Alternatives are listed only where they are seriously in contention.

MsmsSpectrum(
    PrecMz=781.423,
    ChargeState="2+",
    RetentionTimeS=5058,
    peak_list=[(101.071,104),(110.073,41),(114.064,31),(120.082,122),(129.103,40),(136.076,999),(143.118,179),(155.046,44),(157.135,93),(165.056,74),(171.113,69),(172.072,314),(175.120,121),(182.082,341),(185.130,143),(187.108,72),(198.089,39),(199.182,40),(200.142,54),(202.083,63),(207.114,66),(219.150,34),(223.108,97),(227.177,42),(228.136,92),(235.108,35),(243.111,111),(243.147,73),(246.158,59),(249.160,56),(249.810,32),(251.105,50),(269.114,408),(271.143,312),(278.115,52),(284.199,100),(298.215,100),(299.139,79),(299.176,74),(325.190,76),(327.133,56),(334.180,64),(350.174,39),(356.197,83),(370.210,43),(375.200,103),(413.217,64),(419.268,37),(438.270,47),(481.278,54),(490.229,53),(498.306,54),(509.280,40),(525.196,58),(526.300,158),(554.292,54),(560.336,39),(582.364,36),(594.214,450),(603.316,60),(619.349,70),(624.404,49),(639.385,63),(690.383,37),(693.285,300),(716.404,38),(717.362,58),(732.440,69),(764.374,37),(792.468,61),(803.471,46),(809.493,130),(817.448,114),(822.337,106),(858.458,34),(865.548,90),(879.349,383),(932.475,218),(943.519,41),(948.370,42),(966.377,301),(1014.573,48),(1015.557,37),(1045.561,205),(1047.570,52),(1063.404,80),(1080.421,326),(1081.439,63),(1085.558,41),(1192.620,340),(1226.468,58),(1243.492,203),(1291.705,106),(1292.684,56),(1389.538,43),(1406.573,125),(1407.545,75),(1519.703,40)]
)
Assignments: immonium F 120.082; b2-NH3 155.046; b2 172.072; y1 175.120; a3 243.147; y2 246.158; b3 271.143; b4 370.210; y3 375.200; y4 490.229; y5 603.316; y6 716.404; y7 817.448; y8 932.475; y9 1045.561; y10 1192.620; y11 1291.705
Interpretation: GNVVFLDTILDEAR
Est. probability: 0.90
Mods: none
Elemental formula: C69H112N18O23
Explained intensity: 22%
Bonds covered: 12 of 13

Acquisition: The sample was prepared from Saccharomyces cerevisiae. Conditions of this sample: material: mitochondria; genotype: wild type; method: Orbitrap Exploris 480, DDA positive mode. The sample was digested using trypsin. Fragmentation by HCD.